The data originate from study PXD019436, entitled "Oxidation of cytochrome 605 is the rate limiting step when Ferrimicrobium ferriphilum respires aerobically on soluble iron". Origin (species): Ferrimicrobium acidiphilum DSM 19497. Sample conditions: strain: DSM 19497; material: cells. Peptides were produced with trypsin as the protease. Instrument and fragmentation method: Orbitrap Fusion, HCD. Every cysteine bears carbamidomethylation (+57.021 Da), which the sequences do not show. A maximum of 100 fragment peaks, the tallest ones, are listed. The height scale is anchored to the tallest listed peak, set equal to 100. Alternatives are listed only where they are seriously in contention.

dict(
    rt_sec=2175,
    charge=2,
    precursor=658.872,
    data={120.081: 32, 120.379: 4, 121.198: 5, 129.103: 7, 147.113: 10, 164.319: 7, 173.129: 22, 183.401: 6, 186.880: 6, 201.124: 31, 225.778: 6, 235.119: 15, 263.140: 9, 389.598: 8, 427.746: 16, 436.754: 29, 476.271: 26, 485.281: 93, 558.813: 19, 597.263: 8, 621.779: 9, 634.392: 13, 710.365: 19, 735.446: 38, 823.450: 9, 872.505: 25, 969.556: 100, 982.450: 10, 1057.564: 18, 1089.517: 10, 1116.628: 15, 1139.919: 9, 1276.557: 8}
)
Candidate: SLFPHTFGGIIK, 99%
Cleavages seen: 7 of 11; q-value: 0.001; Observed mass: 1315.729 Da; Order not shown by the fragments: S1-L2, F7-I10
Interpreted peaks:
  969.556 y9+
  485.281 y9++
  735.446 y7+
  120.081 F immonium
  201.124 b2+
  436.754 y8++
  476.271 y9-H2O++
  872.505 y8+
  173.129 a2+
  558.813 y10++
  1057.564 b10+
  427.746 y8-H2O++
  235.119 int. PH
  1116.628 y10+
  634.392 y6+
  147.113 y1+
  129.103 y1-H2O+